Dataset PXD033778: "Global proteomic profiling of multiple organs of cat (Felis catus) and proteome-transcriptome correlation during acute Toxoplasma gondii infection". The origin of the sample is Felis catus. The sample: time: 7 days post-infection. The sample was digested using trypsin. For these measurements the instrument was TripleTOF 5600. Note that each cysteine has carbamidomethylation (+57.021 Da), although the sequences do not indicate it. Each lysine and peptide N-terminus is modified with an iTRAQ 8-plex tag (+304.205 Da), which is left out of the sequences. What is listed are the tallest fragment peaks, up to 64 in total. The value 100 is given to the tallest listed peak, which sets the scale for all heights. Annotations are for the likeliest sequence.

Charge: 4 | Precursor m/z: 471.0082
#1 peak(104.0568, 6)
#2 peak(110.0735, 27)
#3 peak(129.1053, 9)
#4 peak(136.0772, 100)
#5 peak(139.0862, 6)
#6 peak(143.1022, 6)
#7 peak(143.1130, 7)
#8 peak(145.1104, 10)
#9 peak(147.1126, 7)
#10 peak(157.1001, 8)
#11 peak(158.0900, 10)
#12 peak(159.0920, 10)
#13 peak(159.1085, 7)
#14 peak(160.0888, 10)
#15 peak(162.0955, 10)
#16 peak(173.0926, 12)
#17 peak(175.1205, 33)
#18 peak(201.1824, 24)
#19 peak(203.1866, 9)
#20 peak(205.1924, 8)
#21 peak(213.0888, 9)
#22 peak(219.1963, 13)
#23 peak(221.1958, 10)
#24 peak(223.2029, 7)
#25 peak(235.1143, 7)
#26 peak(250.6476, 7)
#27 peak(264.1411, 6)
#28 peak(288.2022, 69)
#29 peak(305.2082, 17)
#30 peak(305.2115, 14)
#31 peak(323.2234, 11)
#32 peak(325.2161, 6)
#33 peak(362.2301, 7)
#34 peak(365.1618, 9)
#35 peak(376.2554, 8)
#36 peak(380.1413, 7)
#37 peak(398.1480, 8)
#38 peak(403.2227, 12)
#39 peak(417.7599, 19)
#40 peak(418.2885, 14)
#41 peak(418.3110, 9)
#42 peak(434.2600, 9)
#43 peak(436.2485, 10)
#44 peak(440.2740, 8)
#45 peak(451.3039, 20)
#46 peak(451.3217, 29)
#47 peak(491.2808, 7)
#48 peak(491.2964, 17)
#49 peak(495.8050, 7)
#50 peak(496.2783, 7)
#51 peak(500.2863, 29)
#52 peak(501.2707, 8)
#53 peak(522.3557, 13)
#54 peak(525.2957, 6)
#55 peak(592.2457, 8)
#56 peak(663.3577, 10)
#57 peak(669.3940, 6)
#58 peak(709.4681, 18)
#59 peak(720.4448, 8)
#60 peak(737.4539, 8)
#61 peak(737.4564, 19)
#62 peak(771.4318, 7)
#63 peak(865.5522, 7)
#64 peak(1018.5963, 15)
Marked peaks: 136.0772 -> immonium Y, 158.0900 -> y1-NH3, 175.1205 -> y1, 213.0888 -> int(PD), 250.6476 -> y4²⁺, 288.2022 -> y2, 305.2115 -> cleaved tag, 403.2227 -> y3, 417.7599 -> b4²⁺, 500.2863 -> y4, 663.3577 -> y5, 709.4681 -> a3, 720.4448 -> b3-NH3, 737.4564 -> b3, 1018.5963 -> b6
Best candidate: RLYPPSAEYPDLR
How sure: 99%
PTMs: only the fixed ones | Chemical formula: C79[13C]7H133N22[15N]O24 | Calculated monoisotopic mass: 1880.0099 Da | Mass error: -3.3 ppm | Explained intensity: 43% | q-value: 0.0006 | Species: Felis catus | Measured neutral mass: 1880.004 Da | Residues whose order the peaks leave open: R1-Y3, P5-S6, A7-E8